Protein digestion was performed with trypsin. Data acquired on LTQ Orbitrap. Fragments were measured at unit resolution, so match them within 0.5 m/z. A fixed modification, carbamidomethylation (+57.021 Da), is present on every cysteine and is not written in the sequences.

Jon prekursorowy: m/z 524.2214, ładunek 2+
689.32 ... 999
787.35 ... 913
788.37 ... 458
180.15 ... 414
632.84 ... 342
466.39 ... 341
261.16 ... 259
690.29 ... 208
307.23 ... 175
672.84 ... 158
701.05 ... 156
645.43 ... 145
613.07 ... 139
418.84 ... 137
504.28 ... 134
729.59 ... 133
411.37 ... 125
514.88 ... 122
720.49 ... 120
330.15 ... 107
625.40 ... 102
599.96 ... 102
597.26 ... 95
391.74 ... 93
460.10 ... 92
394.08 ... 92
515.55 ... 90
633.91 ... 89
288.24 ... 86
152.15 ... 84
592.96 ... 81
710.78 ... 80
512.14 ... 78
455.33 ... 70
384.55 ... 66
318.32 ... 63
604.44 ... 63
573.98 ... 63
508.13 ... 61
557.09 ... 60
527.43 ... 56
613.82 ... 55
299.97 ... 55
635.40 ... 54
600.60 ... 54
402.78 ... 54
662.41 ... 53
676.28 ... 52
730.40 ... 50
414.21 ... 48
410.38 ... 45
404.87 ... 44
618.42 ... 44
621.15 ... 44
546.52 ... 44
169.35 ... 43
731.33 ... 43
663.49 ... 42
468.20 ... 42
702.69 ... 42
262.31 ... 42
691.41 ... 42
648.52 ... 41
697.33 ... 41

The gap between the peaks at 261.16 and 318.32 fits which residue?
The separation is 57.16, consistent with glycine (G) at residue mass 57.02.

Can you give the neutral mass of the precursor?
Neutral mass: 1046.428 Da; formula: (m/z − 1.00728) × 2.

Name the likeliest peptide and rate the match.
1. LM[+15.9949]GGAM[+15.9949]S[+79.9663]LR - 99%

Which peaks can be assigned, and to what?
m/z 288.24: y2
m/z 455.33: y3
m/z 787.35: y7
m/z 394.08: y7²⁺
m/z 261.16: b2
m/z 318.32: b3
m/z 504.28: y4-H3PO4
m/z 689.32: y7-H3PO4
m/z 418.84: y8-H3PO4²⁺
m/z 662.41: b7-H3PO4
m/z 515.55: parent-H2O²⁺
m/z 690.29: y7-H3PO4 13C
m/z 788.37: y7 13C